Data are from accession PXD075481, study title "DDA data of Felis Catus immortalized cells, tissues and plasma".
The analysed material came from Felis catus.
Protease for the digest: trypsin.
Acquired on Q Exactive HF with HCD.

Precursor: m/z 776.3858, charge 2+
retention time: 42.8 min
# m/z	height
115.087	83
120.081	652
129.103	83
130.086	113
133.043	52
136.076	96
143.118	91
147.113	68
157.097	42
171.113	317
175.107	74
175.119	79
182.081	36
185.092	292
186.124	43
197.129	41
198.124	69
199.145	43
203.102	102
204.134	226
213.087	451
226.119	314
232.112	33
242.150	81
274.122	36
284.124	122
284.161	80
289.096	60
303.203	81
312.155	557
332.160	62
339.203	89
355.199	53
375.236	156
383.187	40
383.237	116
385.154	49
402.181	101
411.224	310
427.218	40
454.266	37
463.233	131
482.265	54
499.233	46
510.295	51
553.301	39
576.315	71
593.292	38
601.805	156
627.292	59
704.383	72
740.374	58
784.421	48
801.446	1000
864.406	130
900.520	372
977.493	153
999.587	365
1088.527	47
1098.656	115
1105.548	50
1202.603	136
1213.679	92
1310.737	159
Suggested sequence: TTFPQLC(+57.02)QLC(+57.02)VGK
ID confidence: 99%
Mods: carbamidomethylation on C7 and carbamidomethylation on C10; Calculated mass: 1550.7585 Da; Precursor error: -0.9 ppm; Explained intensity: 35%; Protein's organism: Felis catus
Fragment annotation:
ion	m/z
immonium F	120.081
b2-H2O	185.092
y2	204.134
y10^2	601.805
y8	977.493
y10	1202.603
y4	463.233
y7	864.406
y1-NH3	130.086
b2	203.102
QLC(+57.02) internal	402.181
y1-H2O	129.103
y3	303.203
a2	175.107
y6	704.383
y5	576.315
y1	147.113
b3-H2O	332.160
PQLC(+57.02)Q internal	627.292
PQLC(+57.02)QL internal	740.374
immonium C(cam)	133.043
y9	1105.548
y9-NH3	1088.527
PQLC(+57.02) internal	499.233
y2-H2O	186.124
y10-NH3^2	593.292
Likely co-fragmented peptide: VAAPDVVVPTLDTVR [z=2] - b2 171.113, y1 175.119, b3 242.150, b4 339.203, y3 375.236, b6 553.301, y7 801.446, y8 900.520, y9 999.587, y10 1098.656, y11 1213.679, y12 1310.737